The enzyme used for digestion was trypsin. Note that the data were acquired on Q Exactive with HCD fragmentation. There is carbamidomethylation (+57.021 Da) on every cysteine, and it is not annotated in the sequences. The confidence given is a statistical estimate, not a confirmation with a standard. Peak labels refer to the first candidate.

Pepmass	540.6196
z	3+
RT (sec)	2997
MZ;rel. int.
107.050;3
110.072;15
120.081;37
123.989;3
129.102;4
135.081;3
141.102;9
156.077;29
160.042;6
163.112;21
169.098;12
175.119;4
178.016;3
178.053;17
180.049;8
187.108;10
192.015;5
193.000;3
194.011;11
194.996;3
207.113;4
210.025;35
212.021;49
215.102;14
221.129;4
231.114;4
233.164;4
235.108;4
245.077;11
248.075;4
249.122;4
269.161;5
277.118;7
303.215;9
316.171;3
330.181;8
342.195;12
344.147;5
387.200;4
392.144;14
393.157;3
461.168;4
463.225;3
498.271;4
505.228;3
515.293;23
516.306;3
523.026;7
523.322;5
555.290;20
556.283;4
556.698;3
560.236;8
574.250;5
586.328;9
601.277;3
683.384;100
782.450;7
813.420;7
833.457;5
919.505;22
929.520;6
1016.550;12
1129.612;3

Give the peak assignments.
[(303.215, "y2"), (515.293, "y4"), (586.328, "y5"), (683.384, "y6"), (342.195, "y6²⁺"), (782.450, "y7"), (929.520, "y8"), (1016.550, "y9"), (215.102, "b2"), (344.147, "b3"), (129.102, "y1-H2O"), (498.271, "y4-NH3"), (187.108, "a2"), (392.144, "internal-DEF"), (505.228, "internal-DEFL"), (120.081, "imm. F")]

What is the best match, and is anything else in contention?
#1 VDEFLSFVPAPDRK (0.99)

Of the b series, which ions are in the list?
b2 and b3.

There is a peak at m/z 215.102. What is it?
m/z 215.102 is b2: the first 2 residues (VD), charge 1+.